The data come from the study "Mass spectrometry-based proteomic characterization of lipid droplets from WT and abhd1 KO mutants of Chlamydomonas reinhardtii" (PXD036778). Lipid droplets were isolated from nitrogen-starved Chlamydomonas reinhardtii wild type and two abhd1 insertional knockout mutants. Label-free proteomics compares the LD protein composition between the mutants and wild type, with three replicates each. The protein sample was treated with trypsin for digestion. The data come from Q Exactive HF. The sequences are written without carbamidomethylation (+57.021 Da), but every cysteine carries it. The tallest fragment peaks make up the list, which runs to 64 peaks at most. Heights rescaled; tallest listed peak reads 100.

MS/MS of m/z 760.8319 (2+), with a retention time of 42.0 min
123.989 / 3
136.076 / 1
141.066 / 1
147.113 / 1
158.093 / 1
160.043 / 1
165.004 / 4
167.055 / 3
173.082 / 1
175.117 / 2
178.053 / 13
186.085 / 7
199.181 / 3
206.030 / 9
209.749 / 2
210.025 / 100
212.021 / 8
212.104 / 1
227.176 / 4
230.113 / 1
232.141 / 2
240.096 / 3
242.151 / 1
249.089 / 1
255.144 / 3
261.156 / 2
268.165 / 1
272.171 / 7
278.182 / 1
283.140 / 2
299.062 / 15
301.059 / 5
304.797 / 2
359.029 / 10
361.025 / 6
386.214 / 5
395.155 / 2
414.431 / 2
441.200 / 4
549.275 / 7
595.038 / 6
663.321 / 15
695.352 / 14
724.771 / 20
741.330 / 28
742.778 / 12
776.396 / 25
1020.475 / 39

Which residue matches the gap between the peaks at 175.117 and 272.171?
The observed gap, 97.054, agrees with the residue mass of proline (P), 97.053.

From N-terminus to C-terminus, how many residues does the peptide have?
13 residues in total.

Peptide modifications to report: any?
No.

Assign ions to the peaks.
175.12 is y1 +R; 272.17 is y2 +P; 386.21 is y3 +N; 549.28 is y4 +Y; 663.32 is y5 +N; 776.40 is y6 +L; 1020.48 is y8 +DE; 186.09 is b2 +AN; 255.14 is y2-NH3; 240.10 is b3-NH3; 158.09 is a2; 136.08 is imm Y

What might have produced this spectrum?
  ANADEDELNYNPR (99%)

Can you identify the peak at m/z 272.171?
The ion observed at m/z 272.171 is y2. It represents the last 2 residues (PR), charge 1+.